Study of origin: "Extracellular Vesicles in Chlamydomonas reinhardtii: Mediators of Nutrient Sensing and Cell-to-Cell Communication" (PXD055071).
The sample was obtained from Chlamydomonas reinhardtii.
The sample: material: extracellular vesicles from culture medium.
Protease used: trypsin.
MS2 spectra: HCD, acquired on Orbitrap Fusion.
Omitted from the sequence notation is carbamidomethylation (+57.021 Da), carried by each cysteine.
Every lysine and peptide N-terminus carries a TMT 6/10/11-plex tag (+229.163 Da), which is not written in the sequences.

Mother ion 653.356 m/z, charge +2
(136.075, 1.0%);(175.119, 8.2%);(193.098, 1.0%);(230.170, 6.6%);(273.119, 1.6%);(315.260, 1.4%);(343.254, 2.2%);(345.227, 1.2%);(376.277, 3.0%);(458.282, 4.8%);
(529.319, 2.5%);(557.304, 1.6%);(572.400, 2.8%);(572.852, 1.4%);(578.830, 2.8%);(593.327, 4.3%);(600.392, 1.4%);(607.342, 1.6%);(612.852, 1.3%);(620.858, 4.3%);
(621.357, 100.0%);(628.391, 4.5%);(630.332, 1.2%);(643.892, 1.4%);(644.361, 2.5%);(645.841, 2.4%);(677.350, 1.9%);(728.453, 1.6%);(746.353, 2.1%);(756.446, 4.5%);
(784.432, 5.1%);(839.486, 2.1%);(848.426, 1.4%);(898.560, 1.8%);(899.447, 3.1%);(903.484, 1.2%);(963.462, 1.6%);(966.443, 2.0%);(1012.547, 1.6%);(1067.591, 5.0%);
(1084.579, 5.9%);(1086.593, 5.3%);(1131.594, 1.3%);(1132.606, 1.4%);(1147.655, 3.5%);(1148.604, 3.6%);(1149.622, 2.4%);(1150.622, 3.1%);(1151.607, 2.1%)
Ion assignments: y1 +R 175.119, y7 848.426, y8 +D 963.462, b1 +L 343.254, b2 +D 458.282, b3 +A 529.319, b4 +V 628.391, b5 +Q 756.446, b6 +M[+15.9949] 903.484, b8 +ID 1131.594, y2-NH3 273.119, y7-CH4SO 784.432, b6-CH4SO 839.486, b8-CH4SO 1067.591, a1 315.260, a4 600.392, a5 728.453, precursor-CH4SO^2 621.357, cleaved tag 230.170, b8+i 1132.606
First choice: LDAVQM[+15.9949]IDR, confident
Modified residues: oxidation on M6
Elemental formula: C52[13C]4H97N14[15N]O18S
Bond coverage: 7 of 8
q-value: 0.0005
Order not fixed by the main ion series: I7-D8